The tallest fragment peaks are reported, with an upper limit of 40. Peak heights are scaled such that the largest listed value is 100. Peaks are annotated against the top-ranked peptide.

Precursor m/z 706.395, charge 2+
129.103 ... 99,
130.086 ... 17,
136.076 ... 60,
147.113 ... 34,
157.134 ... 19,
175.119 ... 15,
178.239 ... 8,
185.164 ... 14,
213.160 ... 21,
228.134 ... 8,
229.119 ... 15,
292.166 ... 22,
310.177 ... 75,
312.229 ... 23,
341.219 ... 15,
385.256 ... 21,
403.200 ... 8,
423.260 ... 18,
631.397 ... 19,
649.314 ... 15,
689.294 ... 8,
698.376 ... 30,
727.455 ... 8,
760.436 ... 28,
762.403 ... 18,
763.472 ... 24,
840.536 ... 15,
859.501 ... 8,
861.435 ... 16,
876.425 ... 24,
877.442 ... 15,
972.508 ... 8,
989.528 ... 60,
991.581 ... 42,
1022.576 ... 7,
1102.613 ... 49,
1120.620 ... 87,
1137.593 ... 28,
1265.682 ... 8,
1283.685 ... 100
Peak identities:
- 147.113: y1
- 310.177: y2
- 423.260: y3
- 763.472: y6
- 991.581: y8
- 1120.620: y9
- 1283.685: y10
- 292.166: b2
- 649.314: b5
- 762.403: b6
- 989.528: b8
- 1102.613: b9
- 1265.682: b10
- 129.103: y1-H2O
- 130.086: y1-NH3
- 403.200: b3-H2O
- 972.508: b8-NH3
- 228.134: int. LN
- 229.119: int. DL
- 341.219: int. LLN
- 136.076: imm(Y)
Top hit: KYEDLLNLLYK (99%)
Modifications: none
Molecular formula: C67H106N14O19
Calculated monoisotopic mass: 1410.7759 Da
Bond coverage: 8 of 10
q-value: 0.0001
Precursor neutral mass: 1410.775 Da
Residues the ladder does not order: D4-L5, N7-L8

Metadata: Species in the dataset: Spodoptera frugiperda and Trichoplusia ni. Sample details: strain: High Five; material: cells; extract: tryptic peptides, high pH reversed-phase prefractionated; method: MaxQuant Andromeda peak list, HCD FTMS. The digestion used trypsin. Multiply charged fragments may be listed at their singly charged m/z, since the data were charge-deconvoluted.